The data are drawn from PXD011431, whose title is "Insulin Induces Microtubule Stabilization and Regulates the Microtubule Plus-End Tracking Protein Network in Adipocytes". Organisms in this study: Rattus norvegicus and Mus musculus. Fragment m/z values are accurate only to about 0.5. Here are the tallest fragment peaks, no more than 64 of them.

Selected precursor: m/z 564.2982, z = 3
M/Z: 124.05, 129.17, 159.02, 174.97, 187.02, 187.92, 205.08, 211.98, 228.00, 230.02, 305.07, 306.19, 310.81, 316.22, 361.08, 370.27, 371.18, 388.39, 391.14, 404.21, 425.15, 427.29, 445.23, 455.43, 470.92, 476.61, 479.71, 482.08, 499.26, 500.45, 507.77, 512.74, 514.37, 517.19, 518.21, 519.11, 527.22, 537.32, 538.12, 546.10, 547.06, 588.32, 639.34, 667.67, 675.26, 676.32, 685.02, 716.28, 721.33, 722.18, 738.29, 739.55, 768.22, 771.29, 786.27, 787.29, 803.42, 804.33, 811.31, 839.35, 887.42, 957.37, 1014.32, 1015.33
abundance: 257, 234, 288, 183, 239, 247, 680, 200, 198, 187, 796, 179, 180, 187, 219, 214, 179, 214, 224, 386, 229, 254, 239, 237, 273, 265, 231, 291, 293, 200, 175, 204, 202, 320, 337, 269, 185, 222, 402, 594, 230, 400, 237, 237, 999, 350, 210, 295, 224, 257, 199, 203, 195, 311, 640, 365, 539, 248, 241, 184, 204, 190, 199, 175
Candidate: GM[+15.9949]VQGGLGATQSALVGTK
Certainty: 99%
PTMs: oxidation on M2
Chemical formula: C70H123N21O25S
Calculated mass: 1689.8720 Da
Bond coverage: 9 of 17
Neutral mass: 1689.873 Da
Peak assignments: 187.02 [b2-H2O], 205.08 [b2], 305.07 [y3], 404.21 [y4], 499.26 [y5-H2O], 517.19 [y5], 518.21 [a6], 546.10 [b6], 547.06 [b6 13C], 588.32 [y6], 675.26 [y7], 676.32 [y7 13C], 716.28 [b8], 803.42 [y8], 804.33 [y8 13C], 887.42 [y9-NH3]